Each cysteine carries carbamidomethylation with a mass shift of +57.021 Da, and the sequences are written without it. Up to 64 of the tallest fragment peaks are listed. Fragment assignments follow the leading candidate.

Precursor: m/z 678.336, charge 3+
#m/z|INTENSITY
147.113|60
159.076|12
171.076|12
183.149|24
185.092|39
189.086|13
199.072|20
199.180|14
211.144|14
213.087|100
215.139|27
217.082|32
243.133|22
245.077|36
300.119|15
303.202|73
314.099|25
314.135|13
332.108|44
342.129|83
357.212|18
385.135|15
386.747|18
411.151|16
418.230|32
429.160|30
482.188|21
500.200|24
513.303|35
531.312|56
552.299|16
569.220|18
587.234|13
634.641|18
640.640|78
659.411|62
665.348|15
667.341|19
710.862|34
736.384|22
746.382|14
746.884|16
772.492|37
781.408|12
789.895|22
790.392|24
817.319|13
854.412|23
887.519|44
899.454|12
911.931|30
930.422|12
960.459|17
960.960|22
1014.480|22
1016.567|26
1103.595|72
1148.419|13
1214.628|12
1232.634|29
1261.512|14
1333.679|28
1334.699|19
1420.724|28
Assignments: y1+ 147.113, internal SA 159.076, internal ST-H2O 171.076, a2+ 183.149, internal PD-CO 185.092, internal ST 189.086, internal ES-H2O 199.072, b2+ 211.144, internal PD 213.087, internal ES 217.082, internal DE 245.077, y3+ 303.202, internal DES-H2O 314.099, internal DES 332.108, internal PDE 342.129, internal DIK 357.212, y7++ 386.747, y4+ 418.230, internal PDES 429.160, internal PDESA 500.200, y5-H2O+ 513.303, y5+ 531.312, y10++ 552.299, internal PDESAS 587.234, y18+++ 640.640, y6+ 659.411, y12++ 667.341, y13++ 710.862, y14++ 746.382, y14++ 13C 746.884, y7+ 772.492, y15++ 789.895, y15++ 13C 790.392, y16++ 854.412, y8+ 887.519, y17++ 911.931, y18++ 960.459, y18++ 13C 960.960, y9+ 1016.567, y10+ 1103.595, y11-H2O+ 1214.628, y11+ 1232.634, b12+ 1261.512, y12+ 1333.679, y13+ 1420.724
Best match: IPDESASTESEDIKLDGVK
Certainty: near certain, 99%
Monoisotopic mass: 2031.9848 Da; Share of listed intensity explained: 82%; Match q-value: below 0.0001; Precursor neutral mass: 2031.986 Da; Residues whose order the peaks leave open: G17-V18

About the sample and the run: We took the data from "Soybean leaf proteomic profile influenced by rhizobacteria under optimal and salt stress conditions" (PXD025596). This sample is of Glycine max origin. The protease here was trypsin. Which instrument? Q Exactive HF.